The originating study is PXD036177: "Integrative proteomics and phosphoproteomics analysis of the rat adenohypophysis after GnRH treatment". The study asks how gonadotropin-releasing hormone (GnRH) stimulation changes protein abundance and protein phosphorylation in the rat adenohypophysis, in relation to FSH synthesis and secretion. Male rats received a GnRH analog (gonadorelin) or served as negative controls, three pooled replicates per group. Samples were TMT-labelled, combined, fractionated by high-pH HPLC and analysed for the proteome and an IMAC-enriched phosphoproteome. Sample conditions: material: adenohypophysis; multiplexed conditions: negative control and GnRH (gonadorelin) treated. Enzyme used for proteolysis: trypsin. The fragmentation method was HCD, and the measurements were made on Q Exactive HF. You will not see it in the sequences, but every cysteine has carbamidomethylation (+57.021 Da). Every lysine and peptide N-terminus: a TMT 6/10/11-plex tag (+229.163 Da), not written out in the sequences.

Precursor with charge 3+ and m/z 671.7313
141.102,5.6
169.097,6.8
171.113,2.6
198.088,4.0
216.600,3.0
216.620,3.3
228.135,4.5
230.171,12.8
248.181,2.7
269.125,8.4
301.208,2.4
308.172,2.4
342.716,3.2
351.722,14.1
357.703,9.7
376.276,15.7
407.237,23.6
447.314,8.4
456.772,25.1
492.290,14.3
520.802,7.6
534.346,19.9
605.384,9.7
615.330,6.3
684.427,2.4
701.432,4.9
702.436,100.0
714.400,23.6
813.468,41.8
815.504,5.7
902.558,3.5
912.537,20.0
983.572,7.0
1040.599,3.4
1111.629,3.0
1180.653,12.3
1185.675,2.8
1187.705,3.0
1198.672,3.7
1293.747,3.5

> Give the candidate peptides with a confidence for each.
{"QQEVVVAGASLPASAK": 0.99}

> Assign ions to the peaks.
- 702.436: y(5)
- 813.468: b(5)
- 714.400: b(4)
- 912.537: b(6)
- 534.346: y(3)
- 376.276: y(1)
- 351.722: y(5)(2+)
- 230.171: cleaved tag
- 1180.653: b(10)-18
- 605.384: y(4)
- 447.314: y(2)
- 983.572: b(7)
- 169.097: int. PA
- 615.330: b(3)
- 141.102: int. PA-28
- 228.135: int. VAG
- 1198.672: b(10)
- 902.558: y(7)
- 1293.747: b(11)-18
- 1040.599: b(8)
- 342.716: y(5)-18(2+)
- 1111.629: b(9)
- 171.113: int. VA
- 684.427: y(5)-18

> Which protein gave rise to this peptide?
Golgi resident protein GCP60 (Acbd3, A6JGH4), residues 304 to 319.

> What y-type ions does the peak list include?
y1, y2, y3, y4, y5 and y7.

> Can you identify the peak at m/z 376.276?
m/z 376.276 represents y(1), namely the last residue (K), charge 1+.

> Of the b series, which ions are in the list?
b3, b4, b5, b6, b7, b8, b9 and b10.